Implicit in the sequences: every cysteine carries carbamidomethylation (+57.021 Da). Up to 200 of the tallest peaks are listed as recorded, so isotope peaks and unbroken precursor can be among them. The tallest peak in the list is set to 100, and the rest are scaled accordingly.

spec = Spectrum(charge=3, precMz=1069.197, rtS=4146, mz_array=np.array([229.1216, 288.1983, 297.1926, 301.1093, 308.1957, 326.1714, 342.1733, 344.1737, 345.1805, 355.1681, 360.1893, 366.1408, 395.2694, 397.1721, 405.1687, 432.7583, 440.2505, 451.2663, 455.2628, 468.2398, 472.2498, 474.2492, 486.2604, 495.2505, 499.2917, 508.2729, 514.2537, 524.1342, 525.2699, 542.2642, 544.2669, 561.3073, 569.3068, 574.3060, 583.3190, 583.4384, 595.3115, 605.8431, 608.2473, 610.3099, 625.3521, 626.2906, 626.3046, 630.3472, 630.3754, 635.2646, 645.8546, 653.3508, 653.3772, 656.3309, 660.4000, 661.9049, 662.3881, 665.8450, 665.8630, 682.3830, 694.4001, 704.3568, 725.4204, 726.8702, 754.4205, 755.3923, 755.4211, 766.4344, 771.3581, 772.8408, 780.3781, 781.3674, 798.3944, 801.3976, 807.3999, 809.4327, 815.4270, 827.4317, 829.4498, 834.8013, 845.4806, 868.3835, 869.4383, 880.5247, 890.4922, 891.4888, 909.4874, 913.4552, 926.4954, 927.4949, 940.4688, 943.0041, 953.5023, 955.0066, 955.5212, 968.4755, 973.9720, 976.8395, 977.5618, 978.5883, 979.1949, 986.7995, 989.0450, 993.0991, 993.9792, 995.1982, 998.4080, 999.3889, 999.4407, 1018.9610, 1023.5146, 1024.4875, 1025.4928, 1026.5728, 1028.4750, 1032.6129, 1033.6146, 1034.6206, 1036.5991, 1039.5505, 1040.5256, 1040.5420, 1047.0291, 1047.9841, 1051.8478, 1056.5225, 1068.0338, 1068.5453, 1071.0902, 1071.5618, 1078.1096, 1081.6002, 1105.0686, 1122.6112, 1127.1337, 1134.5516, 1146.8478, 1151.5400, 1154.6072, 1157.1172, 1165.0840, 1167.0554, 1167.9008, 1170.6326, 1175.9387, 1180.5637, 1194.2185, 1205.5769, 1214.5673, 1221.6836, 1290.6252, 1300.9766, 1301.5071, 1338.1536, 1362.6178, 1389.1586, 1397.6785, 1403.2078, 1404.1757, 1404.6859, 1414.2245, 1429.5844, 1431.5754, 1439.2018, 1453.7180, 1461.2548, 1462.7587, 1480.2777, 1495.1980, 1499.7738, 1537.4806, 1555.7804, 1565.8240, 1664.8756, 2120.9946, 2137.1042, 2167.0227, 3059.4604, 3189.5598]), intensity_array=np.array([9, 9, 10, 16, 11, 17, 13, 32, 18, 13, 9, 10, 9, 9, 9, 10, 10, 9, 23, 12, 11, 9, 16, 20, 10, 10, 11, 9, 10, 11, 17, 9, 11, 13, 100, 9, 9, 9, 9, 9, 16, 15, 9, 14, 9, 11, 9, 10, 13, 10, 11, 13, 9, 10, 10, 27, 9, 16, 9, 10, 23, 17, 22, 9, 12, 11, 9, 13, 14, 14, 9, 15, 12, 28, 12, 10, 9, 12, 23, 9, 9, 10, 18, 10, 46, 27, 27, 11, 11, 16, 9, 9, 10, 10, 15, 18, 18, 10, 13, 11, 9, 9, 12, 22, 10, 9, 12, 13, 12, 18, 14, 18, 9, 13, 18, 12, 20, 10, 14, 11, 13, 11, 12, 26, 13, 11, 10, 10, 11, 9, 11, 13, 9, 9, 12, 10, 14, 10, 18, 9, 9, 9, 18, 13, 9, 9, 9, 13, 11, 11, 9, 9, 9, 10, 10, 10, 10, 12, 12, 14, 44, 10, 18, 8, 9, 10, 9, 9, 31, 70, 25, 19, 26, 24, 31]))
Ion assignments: 495.2505: y4, 626.2906: y5, 998.4080: y8, 771.3581: y13²⁺, 2167.0227: y19, 301.1093: b3, 798.3944: b8, 869.4383: b9, 940.4688: b10, 1039.5505: b11, 1565.8240: b16, 1664.8756: b17, 3059.4604: b29, 1018.9610: y18-NH3²⁺, 1338.1536: y25-H2O²⁺, 397.1721: b4-NH3, 780.3781: b8-H2O, 781.3674: b8-NH3
Putative peptide: QGDLVDGIAAVIGNEIVLESDVDEQMNYAK (0.90)
Mods: none
Chemical formula: C137H221N35O51S
Theoretical neutral mass: 3204.5496 Da
Matched intensity: 14%
Bonds covered: 11 of 29
Observed mass: 3204.569 Da
Residues whose order the peaks leave open: Q1-D3, L4-I8, I12-I16, L18-V22, D23-Q25, N27-A29

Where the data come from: Source organism: Chryseobacterium nematophagum. The sample: material: culture supernatant (secreted proteins); time: overnight culture; extract: TCA precipitation. Protease used: trypsin. The instrument in this experiment was timsTOF HT.